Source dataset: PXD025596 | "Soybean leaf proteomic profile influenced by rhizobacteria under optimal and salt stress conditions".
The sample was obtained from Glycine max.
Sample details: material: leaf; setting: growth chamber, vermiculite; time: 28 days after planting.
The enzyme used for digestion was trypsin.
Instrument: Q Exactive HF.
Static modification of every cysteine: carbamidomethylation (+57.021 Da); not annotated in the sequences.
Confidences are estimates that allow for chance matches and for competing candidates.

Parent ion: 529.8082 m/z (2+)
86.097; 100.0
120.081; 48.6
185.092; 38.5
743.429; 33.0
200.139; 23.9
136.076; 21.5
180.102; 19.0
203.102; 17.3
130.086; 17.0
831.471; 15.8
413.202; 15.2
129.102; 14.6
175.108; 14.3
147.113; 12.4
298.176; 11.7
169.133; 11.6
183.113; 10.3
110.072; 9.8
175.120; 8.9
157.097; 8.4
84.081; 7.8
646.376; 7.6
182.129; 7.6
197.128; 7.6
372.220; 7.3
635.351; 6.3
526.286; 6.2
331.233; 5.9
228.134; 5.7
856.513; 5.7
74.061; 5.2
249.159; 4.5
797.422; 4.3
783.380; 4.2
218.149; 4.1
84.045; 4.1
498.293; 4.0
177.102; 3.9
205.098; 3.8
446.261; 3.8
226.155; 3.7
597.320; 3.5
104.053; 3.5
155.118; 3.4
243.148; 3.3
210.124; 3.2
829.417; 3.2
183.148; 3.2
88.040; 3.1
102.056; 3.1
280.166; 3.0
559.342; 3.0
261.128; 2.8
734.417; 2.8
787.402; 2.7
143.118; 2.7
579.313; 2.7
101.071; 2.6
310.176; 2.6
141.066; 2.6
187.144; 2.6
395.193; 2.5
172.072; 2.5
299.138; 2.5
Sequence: TTLPSLDLAK [secure]
Modifications: none
Calculated mass: 1057.6019 Da
Backbone bonds with an ion: 8 of 9
Measured neutral mass: 1057.602 Da
Identified fragments: 86.097 Imm-L/I, 185.092 b2-H2O+, 743.429 y7+, 200.139 y2-H2O+, 203.102 b2+, 130.086 y1-NH3+, 413.202 internal PSLD, 129.102 y1-H2O+, 175.108 a2+, 147.113 y1+, 298.176 b3-H2O+, 84.081 Imm-K-NH3, 646.376 y6+, 372.220 y7++, 526.286 internal PSLDL, 331.233 y3+, 856.513 y8+, 74.061 a1+, 218.149 y2+, 446.261 y4+, 597.320 internal PSLDLA, 88.040 Imm-D, 559.342 y5+